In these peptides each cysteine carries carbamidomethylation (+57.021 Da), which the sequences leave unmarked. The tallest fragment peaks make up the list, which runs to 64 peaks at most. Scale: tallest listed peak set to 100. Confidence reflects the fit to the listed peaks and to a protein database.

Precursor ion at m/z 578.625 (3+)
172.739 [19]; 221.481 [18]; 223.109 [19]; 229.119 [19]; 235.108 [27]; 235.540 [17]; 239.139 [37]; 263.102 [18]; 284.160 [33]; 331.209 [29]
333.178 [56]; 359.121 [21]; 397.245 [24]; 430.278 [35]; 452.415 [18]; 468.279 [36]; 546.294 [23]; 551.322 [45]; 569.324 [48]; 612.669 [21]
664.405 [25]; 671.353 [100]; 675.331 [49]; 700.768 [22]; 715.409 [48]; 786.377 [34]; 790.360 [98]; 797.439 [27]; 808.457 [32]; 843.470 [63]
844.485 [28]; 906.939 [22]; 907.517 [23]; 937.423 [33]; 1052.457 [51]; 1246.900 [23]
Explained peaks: 333.178 y3; 546.294 y5; 675.331 y6; 790.360 y7; 937.423 y8; 1052.457 y9; 284.160 b3; 397.245 b4; 468.279 b5; 569.324 b6; 797.439 b8; 551.322 b6-H2O; 664.405 b7-H2O; 229.119 ID internal; 235.108 DF-CO internal; 263.102 DF internal; 359.121 DEN internal
Peptide: SPVIATIDFDENVDAK
Conf.: 0.99
Chemical formula: C76H120N18O28
Calculated mass: 1732.8519 Da
Matched intensity: 51%
Bonds covered: 10 of 15
Taxon: Ferrimicrobium acidiphilum
Precursor neutral mass: 1732.853 Da
Order taken from the database: S1-V3, N12-V13, D14-K16
Probably co-isolated: MQSEAEVLGADGIVGVR [z=3] - 331.209 y3; 430.278 y4; 715.409 y7; 843.470 y9

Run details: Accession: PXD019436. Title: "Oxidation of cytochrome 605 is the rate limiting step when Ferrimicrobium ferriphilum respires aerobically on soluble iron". Derived from Ferrimicrobium acidiphilum DSM 19497. Experimental condition: strain: DSM 19497; material: cells. The protein sample was treated with trypsin for digestion. MS instrument: Orbitrap Fusion | fragmentation: HCD.